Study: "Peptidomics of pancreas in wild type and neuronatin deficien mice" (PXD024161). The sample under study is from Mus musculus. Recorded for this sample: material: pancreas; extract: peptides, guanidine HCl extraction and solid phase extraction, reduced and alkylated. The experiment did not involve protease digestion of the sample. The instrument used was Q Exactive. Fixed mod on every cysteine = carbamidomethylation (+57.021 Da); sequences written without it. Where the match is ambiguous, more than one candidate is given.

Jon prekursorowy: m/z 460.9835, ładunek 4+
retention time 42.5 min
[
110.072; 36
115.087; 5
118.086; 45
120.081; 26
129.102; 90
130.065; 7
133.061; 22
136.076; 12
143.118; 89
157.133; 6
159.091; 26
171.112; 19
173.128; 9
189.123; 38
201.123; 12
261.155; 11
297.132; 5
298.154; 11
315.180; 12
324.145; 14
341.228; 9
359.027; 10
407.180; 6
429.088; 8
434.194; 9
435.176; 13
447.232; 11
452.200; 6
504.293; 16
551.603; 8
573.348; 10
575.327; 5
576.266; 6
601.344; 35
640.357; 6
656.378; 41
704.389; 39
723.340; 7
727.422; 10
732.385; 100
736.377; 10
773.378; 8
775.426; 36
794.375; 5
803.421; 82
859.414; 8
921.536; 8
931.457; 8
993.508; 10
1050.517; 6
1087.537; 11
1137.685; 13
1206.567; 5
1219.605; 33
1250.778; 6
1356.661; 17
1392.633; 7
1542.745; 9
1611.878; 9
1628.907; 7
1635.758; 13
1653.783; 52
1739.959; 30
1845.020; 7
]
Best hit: AVQWHPEKAAFEWKN, very high, 99%
Error: -0.4 ppm
Explained intensity: 31%
Backbone bonds with an ion: 11 of 14
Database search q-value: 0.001
Protein: Gamma-glutamyl hydrolase (Ggh, Q9Z0L8)
Location: 239-253
Precursor neutral mass: 1839.905 Da
Order taken from the database: A1-V2, P6-E7, K8-A9
Identified fragments: 133.061 is y1 | 261.155 is y2 | 447.232 is y3 | 576.266 is y4 | 723.340 is y5 | 794.375 is y6 | 993.508 is y8 | 1219.605 is y10 | 1356.661 is y11 | 1542.745 is y12 | 171.112 is b2 | 1653.783 is y13-17 | 143.118 is a2 | 452.200 is internal QWH | 110.072 is imm(H) | 120.081 is imm(F) | 159.091 is imm(W)